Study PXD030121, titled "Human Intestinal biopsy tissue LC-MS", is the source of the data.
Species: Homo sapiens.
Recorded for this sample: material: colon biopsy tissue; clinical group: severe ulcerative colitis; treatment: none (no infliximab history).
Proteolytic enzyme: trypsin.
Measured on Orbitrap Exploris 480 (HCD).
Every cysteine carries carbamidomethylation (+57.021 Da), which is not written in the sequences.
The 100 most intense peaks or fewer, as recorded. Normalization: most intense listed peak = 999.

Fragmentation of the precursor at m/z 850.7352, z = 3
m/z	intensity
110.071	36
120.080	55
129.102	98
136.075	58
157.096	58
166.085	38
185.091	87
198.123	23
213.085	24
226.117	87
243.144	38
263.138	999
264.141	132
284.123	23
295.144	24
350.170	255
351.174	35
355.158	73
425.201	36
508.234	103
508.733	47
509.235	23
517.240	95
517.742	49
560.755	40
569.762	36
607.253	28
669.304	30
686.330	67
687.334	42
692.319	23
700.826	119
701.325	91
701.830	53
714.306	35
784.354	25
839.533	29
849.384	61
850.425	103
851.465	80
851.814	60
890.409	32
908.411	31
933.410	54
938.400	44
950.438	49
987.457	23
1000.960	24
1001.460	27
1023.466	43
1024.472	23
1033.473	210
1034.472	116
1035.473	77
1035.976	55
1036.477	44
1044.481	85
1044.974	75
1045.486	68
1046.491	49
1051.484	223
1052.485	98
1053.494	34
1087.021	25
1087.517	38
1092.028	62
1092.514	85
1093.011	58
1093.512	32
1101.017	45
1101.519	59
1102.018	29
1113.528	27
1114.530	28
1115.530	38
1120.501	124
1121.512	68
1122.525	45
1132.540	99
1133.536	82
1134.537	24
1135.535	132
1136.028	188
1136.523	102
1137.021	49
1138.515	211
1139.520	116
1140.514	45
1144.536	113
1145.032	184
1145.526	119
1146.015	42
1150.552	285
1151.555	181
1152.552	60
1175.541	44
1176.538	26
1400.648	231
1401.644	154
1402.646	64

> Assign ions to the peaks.
110.071 -> immonium H, 120.080 -> immonium F, 136.075 -> immonium Y, 157.096 -> int SP-28, 166.085 -> y1, 185.091 -> int SP, 226.117 -> b2-17, 243.144 -> b2, 263.138 -> y2, 264.141 -> y2 isotope, 350.170 -> y3, 351.174 -> y3 isotope, 355.158 -> int PQE, 425.201 -> b7(2+), 517.240 -> b9-18(2+), 517.742 -> b9-18(2+) isotope, 607.253 -> int PMTNY, 669.304 -> b6-17, 686.330 -> b6, 687.334 -> b6 isotope, 692.319 -> y12-17(2+), 700.826 -> y12(2+), 701.325 -> y12(2+) isotope, 701.830 -> y12(2+) 2nd isotope, 714.306 -> int PQELMD, 784.354 -> y7-18, 933.410 -> y8, 950.438 -> b8, 1000.960 -> b17(2+), 1001.460 -> b17(2+) isotope, 1033.473 -> b9-18, 1034.472 -> b9-18 isotope, 1035.473 -> b9-18 2nd isotope, 1036.477 -> b9-18 3rd isotope, 1044.481 -> b18(2+), 1044.974 -> b18(2+) isotope, 1051.484 -> b9, 1052.485 -> b9 isotope, 1053.494 -> b9 2nd isotope, 1092.514 -> b19-17(2+), 1093.011 -> b19-17(2+) isotope, 1093.512 -> b19-17(2+) 2nd isotope, 1101.017 -> b19(2+), 1101.519 -> b19(2+) isotope, 1102.018 -> b19(2+) 2nd isotope, 1132.540 -> b10-18, 1133.536 -> b10-18 isotope, 1134.537 -> b10-18 2nd isotope, 1135.535 -> b20-18(2+), 1136.028 -> b20-18(2+) isotope, 1136.523 -> b20-18(2+) 2nd isotope, 1137.021 -> b20-18(2+) 3rd isotope, 1144.536 -> b20(2+), 1145.032 -> b20(2+) isotope, 1145.526 -> b20(2+) 2nd isotope, 1150.552 -> b10, 1151.555 -> b10 isotope, 1152.552 -> b10 2nd isotope, 1175.541 -> y10, 1176.538 -> y10 isotope, 1400.648 -> y12, 1401.644 -> y12 isotope, 1402.646 -> y12 2nd isotope

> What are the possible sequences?
KNPMTNYTTVPQELMDHSISPF
Confidence: 99%
Alternatives: n/a

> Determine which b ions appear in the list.
b2, b6, b7, b8, b9, b10, b17, b18, b19 and b20.